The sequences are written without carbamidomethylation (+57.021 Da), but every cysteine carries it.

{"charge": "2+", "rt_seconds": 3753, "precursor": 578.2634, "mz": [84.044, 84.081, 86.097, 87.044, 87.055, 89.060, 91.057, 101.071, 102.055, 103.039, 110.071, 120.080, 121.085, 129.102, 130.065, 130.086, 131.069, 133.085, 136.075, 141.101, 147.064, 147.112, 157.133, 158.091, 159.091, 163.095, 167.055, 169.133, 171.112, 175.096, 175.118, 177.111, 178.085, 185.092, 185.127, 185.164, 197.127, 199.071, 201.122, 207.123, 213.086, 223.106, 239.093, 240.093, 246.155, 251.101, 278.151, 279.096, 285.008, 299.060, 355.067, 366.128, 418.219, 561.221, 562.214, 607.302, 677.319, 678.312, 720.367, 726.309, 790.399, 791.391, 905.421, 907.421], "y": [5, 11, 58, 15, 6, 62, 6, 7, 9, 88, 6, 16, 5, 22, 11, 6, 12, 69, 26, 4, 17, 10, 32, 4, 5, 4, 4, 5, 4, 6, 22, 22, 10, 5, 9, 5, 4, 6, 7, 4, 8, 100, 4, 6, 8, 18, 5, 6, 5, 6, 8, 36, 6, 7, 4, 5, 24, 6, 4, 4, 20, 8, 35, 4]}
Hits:
* SYDLVCGWR (99%)
Chemical formula: C51H74N14O15S
Calculated mass: 1154.5179 Da
Mass error: -4.9 ppm
Intensity explained: 37%
Cleavages seen: 5 of 8
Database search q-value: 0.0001
Species: Nitrospira moscoviensis
Precursor neutral mass: 1154.512 Da
Residues whose order the peaks leave open: S1-Y2, V5-C6, G7-W8
Identified fragments: 175.12 = y1, 418.22 = y3, 677.32 = y5, 790.40 = y6, 905.42 = y7, 251.10 = b2, 366.13 = b3, 158.09 = y1-NH3, 561.22 = y4-NH3, 223.11 = a2, 86.10 = imm(L/I), 136.08 = imm(Y), 159.09 = imm(W)

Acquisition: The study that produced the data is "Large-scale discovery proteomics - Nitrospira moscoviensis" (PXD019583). The sample material stems from Nitrospira moscoviensis. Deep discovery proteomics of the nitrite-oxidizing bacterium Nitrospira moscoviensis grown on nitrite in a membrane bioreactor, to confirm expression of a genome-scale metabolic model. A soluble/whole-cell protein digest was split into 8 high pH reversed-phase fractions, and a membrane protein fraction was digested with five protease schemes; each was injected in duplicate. Sample conditions: run type: fraction series; strain: M-1; genome: NZ_CP011801.1; material: cells; medium: NOB mineral salts medium with nitrite; setting: membrane bioreactor, steady state; extract: soluble protein fraction, high pH reversed-phase fractionated; fraction: high pH fraction 4. Proteins were digested with trypsin. MS used: Q Exactive.